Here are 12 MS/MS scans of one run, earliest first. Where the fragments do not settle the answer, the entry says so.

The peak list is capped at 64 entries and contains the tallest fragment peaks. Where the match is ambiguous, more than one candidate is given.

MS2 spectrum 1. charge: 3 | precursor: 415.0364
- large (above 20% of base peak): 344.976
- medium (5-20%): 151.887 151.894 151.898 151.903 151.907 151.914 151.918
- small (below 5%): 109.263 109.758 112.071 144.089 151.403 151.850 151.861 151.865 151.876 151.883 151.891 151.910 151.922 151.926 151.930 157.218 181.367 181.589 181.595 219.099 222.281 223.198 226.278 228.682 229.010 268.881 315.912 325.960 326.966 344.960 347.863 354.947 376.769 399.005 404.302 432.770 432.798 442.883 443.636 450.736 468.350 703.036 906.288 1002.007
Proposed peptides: none found

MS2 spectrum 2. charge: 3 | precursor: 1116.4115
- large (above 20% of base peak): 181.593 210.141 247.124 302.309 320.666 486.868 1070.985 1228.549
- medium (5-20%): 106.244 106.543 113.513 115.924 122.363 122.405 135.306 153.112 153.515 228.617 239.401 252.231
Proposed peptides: no peptide assigned

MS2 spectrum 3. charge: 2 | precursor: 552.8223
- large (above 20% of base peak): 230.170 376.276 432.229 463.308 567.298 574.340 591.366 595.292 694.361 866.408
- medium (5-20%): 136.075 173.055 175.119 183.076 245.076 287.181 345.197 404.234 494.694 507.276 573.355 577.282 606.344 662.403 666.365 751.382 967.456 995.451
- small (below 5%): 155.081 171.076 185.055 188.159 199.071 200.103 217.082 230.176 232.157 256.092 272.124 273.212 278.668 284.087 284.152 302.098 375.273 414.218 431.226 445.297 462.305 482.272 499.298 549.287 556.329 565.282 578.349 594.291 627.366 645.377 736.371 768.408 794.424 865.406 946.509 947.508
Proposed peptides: unknown

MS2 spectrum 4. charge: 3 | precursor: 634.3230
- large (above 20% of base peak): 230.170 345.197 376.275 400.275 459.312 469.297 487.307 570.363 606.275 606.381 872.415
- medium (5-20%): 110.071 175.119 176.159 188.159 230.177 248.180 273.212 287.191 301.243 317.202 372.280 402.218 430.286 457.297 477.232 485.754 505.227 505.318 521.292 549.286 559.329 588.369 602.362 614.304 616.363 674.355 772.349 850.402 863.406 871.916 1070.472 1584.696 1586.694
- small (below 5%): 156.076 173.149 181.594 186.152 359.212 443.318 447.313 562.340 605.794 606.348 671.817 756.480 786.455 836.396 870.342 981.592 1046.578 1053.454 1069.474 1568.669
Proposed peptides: no confident match

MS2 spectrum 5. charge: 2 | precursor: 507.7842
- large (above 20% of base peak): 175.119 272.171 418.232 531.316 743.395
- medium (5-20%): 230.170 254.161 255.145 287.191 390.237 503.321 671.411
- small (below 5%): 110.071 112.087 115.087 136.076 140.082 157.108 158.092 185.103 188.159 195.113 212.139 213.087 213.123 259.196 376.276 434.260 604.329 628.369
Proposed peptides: {"[TMT6plex]-GMLPDPR": 0.80}
Interpreted peaks:
175.119 → y1
272.171 → y2
287.191 → b1
418.232 → b2
531.316 → b3
628.369 → b4
743.395 → b5
157.108 → y1-H2O
158.092 → y1-NH3
254.161 → y2-H2O
255.145 → y2-NH3
259.196 → a1
390.237 → a2
503.321 → a3
213.087 → internal PD
112.087 → immonium R-NH3
230.170 → cleaved tag

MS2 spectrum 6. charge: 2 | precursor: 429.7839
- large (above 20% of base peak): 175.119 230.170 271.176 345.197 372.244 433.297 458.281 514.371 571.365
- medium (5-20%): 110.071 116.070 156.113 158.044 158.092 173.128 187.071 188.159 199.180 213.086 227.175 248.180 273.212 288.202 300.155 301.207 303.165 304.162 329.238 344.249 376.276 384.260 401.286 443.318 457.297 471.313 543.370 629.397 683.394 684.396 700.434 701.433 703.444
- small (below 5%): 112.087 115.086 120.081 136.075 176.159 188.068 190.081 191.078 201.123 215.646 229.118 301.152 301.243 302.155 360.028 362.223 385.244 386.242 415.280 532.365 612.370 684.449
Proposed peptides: no confident match

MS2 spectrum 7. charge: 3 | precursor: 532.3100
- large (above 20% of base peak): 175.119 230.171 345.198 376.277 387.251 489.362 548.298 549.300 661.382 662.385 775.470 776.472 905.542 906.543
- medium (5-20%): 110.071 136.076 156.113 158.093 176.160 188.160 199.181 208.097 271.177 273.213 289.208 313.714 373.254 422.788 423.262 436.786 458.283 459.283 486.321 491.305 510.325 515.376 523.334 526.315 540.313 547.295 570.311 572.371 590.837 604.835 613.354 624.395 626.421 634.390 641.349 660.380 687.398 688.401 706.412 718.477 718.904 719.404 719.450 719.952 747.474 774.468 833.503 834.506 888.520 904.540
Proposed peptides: {"[TMT6plex]-K[TMT6plex]EEAYELVR": 0.45}
Interpreted peaks:
175.119 → y1
423.262 → b3++
540.313 → b5++
604.835 → b6++
661.382 → b7++
158.093 → y1-NH3
526.315 → precursor-H2O+++
136.076 → immonium Y
230.171 → cleaved tag

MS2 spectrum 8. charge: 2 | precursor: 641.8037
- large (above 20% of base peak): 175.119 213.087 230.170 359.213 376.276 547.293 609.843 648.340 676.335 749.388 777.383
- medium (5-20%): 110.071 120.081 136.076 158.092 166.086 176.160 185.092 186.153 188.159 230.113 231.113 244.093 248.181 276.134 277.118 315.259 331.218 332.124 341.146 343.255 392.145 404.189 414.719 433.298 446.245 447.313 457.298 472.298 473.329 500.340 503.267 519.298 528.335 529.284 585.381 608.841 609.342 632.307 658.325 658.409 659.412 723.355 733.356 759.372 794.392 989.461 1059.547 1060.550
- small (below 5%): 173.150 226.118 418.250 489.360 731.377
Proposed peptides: no peptide assigned

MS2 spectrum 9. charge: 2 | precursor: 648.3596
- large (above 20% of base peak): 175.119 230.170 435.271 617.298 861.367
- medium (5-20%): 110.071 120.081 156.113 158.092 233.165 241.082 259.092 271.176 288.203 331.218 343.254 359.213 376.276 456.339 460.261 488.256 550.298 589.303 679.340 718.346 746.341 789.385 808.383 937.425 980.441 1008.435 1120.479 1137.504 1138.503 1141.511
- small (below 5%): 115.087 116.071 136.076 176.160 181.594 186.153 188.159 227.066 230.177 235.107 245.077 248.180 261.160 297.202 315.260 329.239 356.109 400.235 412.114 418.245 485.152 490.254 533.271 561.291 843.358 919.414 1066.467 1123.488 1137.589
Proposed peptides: no reliable match

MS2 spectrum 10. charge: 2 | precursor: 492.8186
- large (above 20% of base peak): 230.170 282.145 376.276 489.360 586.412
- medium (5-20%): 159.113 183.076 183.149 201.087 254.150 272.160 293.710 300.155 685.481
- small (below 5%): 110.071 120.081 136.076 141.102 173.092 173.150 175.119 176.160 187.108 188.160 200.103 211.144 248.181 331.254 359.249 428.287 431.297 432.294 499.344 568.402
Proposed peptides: {"[Acetyl]-ASVVPLK[TMT6plex]": 0.85}
Interpreted peaks:
376.276 → y1
489.360 → y2
586.412 → y3
685.481 → y4
201.087 → b2
300.155 → b3
359.249 → y1-NH3
568.402 → y3-H2O
183.076 → b2-H2O
282.145 → b3-H2O
173.092 → a2
272.160 → a3
159.113 → internal SV-CO
183.149 → internal PL-CO
187.108 → internal SV
211.144 → internal PL
230.170 → cleaved tag

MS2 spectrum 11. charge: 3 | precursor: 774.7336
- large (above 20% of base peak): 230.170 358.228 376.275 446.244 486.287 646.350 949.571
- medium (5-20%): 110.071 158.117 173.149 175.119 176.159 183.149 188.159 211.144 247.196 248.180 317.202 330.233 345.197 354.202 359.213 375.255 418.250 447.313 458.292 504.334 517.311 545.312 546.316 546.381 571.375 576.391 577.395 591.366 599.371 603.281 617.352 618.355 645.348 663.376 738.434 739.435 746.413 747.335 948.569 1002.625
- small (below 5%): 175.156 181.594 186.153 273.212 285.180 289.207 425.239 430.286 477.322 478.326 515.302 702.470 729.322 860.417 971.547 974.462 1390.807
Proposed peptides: unknown

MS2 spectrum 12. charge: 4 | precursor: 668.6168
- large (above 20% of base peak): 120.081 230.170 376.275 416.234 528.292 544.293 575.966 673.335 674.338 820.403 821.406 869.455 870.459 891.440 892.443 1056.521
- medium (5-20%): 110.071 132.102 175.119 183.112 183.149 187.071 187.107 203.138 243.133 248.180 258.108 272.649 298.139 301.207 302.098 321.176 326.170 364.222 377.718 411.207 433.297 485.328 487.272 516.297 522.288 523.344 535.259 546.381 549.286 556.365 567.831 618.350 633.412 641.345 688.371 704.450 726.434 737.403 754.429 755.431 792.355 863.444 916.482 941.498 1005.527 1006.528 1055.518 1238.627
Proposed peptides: not identified

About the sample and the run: Taxonomy: Sus scrofa domesticus. Sample conditions: material: lung tissue; tmt mix: control and hydrogen sulfide inhalation lung samples; fraction: fraction 4. Cleavage enzyme: trypsin. The mass spectrometer used was Orbitrap Fusion Lumos, with HCD as the fragmentation method.